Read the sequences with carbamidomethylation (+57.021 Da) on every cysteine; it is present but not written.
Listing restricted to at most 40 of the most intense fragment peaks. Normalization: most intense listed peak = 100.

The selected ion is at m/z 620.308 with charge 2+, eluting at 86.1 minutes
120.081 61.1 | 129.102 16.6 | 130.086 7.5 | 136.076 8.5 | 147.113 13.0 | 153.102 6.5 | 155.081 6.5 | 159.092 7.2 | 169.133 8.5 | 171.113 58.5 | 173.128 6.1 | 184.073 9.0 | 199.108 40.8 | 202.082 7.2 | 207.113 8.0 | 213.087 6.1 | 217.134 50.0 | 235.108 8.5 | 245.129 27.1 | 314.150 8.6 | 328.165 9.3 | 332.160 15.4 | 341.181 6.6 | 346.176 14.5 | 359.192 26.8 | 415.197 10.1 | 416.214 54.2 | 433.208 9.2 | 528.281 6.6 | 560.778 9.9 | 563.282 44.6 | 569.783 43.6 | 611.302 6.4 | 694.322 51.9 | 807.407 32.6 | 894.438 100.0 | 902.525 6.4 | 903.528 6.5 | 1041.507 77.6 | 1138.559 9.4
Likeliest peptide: TPFSIMFGPDK
Estimated confidence: very high, 99%
Not ruled out: -
Molecular formula: C58H86N12O16S | Theoretical neutral mass: 1238.6005 Da | Bonds covered: 9 of 10 | Taxon: Phaffia rhodozyma | Neutral mass: 1238.601 Da | Order not fixed by the main ion series: P9-D10
Matched peaks:
- 120.081: Imm-F
- 129.102: y1-H2O+
- 130.086: y1-NH3+
- 147.113: y1+
- 155.081: int GP
- 171.113: a2+
- 199.108: b2+
- 207.113: int FS-CO
- 213.087: int PD
- 217.134: int PF-CO
- 235.108: int FS
- 245.129: int PF
- 314.150: int PFS-H2O
- 328.165: b3-H2O+
- 332.160: int PFS
- 341.181: y3-H2O+
- 346.176: b3+
- 359.192: y3+
- 415.197: b4-H2O+
- 416.214: y4+
- 433.208: b4+
- 528.281: b5-H2O+
- 560.778: y10-H2O++
- 563.282: y5+
- 569.783: y10++
- 611.302: precursor-H2O++
- 694.322: y6+
- 807.407: y7+
- 894.438: y8+
- 1041.507: y9+
- 1138.559: y10+

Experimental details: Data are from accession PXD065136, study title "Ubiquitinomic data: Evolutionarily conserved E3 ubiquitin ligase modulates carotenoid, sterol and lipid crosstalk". Organism of origin: Phaffia rhodozyma. Sample conditions: strain: CBS 6938; genotype: wild type; material: cells; time: 12 h culture; extract: K-ε-GG ubiquitin remnant peptide enrichment. The protein sample was treated with trypsin for digestion. Data were collected with HCD fragmentation on Q Exactive HF-X.